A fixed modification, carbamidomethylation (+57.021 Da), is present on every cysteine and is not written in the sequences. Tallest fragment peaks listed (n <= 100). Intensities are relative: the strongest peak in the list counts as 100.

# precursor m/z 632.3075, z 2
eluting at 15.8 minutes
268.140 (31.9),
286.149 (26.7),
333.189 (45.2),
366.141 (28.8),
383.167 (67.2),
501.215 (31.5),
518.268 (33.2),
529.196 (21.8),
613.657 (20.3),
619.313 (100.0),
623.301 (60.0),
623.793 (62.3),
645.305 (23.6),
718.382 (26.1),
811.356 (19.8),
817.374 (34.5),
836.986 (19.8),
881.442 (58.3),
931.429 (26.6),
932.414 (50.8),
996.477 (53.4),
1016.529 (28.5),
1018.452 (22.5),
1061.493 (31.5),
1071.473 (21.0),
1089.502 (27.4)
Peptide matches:
1) (pyro)-QRDYVTANSAR (very strong, 99%)
Mods: cyclisation to pyroglutamate on the N-terminus | Formula: C52H82N18O19 | Monoisotopic mass: 1262.6004 Da | Precursor mass error: +0.1 ppm | Intensity explained: 80% | Cleavages seen: 9 of 10 | Protein match: Mechanosensitive channel MscK (mscK, P77338) | Observed mass: 1262.600 Da
Ions assigned:
mz,ion
333.189,y3+
518.268,y5+
619.313,y6+
718.382,y7+
881.442,y8+
996.477,y9+
268.140,b2+
383.167,b3+
645.305,b5+
817.374,b7+
931.429,b8+
1018.452,b9+
1089.502,b10+
366.141,b3-NH3+
529.196,b4-NH3+
501.215,b9-NH3++
1071.473,b10-H2O+
623.301,parent-H2O++
623.793,parent-NH3++

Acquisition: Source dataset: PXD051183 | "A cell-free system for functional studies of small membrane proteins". Taxonomy: Escherichia coli. Peptides were generated by digestion with trypsin. Acquisition was done on Orbitrap Exploris 480.